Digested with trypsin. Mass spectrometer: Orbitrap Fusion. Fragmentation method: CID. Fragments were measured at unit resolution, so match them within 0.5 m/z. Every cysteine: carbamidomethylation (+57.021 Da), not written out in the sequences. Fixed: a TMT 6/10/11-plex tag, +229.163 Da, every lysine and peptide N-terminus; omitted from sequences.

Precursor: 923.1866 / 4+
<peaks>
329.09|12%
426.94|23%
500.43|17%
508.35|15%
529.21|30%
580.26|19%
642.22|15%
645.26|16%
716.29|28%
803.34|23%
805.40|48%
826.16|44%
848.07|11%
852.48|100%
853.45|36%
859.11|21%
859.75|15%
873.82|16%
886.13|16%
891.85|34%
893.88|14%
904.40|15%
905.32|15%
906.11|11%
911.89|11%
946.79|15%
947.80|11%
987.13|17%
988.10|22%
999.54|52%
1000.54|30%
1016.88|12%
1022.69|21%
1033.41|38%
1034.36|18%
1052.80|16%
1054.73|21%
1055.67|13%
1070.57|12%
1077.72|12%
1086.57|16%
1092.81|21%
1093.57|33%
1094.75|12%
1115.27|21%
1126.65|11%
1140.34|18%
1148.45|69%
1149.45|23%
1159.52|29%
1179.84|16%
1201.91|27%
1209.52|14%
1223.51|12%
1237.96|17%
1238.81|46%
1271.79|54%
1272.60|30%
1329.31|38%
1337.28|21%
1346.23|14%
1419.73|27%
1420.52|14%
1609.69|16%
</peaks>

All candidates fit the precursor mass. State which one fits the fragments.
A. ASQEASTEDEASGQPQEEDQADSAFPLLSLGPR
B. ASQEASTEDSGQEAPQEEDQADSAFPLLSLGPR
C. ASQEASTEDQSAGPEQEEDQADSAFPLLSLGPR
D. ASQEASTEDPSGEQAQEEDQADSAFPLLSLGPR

ASQEASTEDPSGEQAQEEDQADSAFPLLSLGPR, labeled D.

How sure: 0.99
Interpreted peaks: 852.48 is y8, 1148.45 is b9, 1271.79 is y24++, 999.54 is y9, 1329.31 is y25++, 1033.41 is b8, 853.45 is y8 iso1, 529.21 is y5, 1000.54 is y9 iso1, 1272.60 is y12, 716.29 is b5, 1419.73 is b25++, 803.34 is b6, 426.94 is y8++, 1149.45 is b9 iso1, 988.10 is b17++, 1022.69 is y19++, 1034.36 is b8 iso1, 500.43 is y9++, 987.13 is y18++, 645.26 is b4, 1086.57 is y20++, 1179.84 is y22++, 904.40 is b7, 642.22 is y6, 1209.52 is b21++, 1346.23 is b24++, 1223.51 is y23++, 1070.57 is y10, 329.09 is y3